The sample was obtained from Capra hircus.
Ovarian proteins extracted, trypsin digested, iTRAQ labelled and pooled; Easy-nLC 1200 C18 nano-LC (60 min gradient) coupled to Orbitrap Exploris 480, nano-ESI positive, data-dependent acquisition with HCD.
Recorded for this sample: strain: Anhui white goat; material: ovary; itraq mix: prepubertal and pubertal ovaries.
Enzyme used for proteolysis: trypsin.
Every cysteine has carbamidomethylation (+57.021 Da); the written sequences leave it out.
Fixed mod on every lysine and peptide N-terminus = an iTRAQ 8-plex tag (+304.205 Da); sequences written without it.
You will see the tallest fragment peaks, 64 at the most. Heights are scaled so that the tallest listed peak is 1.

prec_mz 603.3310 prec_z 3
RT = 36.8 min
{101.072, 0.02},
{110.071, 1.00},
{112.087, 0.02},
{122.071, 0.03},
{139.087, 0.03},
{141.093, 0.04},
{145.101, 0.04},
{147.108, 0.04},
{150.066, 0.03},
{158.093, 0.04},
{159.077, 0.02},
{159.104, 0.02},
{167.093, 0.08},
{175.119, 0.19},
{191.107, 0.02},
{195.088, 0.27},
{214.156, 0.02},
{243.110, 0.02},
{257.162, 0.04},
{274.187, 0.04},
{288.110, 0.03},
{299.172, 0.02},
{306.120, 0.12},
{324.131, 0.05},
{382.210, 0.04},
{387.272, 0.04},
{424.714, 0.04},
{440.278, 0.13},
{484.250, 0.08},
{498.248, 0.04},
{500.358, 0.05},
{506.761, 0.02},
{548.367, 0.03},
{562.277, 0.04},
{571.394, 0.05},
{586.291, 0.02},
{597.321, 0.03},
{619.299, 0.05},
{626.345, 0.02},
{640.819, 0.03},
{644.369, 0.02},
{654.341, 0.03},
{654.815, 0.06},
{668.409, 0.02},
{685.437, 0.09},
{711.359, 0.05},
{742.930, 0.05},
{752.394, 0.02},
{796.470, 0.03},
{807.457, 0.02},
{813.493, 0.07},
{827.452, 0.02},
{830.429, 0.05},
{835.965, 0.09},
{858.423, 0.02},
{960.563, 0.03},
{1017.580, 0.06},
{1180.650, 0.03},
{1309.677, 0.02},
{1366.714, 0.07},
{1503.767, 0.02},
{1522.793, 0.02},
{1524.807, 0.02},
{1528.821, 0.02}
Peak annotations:
m/z 175.119: y(1) +R
m/z 274.187: y(2) +V
m/z 387.272: y(3) +I
m/z 500.358: y(4) +L
m/z 571.394: y(5) +A
m/z 685.437: y(6) +N
m/z 813.493: y(7) +Q
m/z 960.563: y(8) +F
m/z 1017.580: y(9) +G
m/z 1180.650: y(10) +Y
m/z 1366.714: y(12) +GE
m/z 424.714: b(5)++
m/z 498.248: b(6)++ +F
m/z 562.277: b(7)++ +Q
m/z 619.299: b(8)++ +N
m/z 654.815: b(9)++ +A
m/z 711.359: b(10)++ +L
m/z 158.093: y(1)-NH3
m/z 257.162: y(2)-NH3
m/z 668.409: y(6)-NH3
m/z 796.470: y(7)-NH3
m/z 597.321: precursor-H2O+++
m/z 243.110: int QN
m/z 299.172: int NAL
m/z 101.072: Imm-Q
m/z 110.071: Imm-H
m/z 112.087: Imm-R-NH3
Likeliest peptide: HGEYGFQNALIVR - 0.99
Formula: C75[13C]7H126N23[15N]O22
Theoretical neutral mass: 1806.9684 Da
Error: +1.5 ppm
Share of listed intensity explained: 58%
Bond coverage: 11 of 12
Order not fixed by the main ion series: G2-E3